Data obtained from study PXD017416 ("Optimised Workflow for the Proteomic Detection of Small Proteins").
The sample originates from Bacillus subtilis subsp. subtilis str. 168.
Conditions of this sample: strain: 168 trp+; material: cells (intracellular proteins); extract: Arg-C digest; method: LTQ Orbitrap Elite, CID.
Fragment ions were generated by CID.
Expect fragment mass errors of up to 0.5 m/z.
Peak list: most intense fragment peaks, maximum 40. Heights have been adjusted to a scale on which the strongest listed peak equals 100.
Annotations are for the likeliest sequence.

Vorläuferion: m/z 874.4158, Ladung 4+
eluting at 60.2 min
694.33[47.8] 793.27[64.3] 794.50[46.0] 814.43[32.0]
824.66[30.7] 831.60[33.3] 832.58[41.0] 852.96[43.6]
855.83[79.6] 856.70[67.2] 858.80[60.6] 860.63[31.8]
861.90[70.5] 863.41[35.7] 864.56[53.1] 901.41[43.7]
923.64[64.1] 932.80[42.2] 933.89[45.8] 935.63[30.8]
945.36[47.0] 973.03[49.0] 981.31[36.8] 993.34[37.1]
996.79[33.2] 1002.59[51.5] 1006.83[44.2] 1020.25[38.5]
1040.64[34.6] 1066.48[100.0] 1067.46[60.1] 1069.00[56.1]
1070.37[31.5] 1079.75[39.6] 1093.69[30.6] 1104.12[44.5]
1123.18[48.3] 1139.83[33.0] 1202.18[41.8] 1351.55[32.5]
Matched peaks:
ion	m/z
y5	694.33
y6	793.27
y7	864.56
y8	935.63
y28^3	1104.12
b15^2	923.64
b16^2	973.03
b18^2	1079.75
b24^2	1351.55
y26^3 or y9	1006.83
Proposed sequence: LAYEINDFRDGFYQIVNVQSDAAAVQEFDR as its M+1 isotope
Probability correct: 35%
Competing matches: LAYEINDFRDGFYQIVNVQ[Deamidated]SDAAAVQEFDR - 15%; LAYEIN[Deamidated]DFRDGFYQIVNVQSDAAAVQEFDR - 15%; LAYEINDFRDGFYQ[Deamidated]IVNVQSDAAAVQEFDR - 10%; other - 25%
Neutral mass: 3493.634 Da (M+1 peak)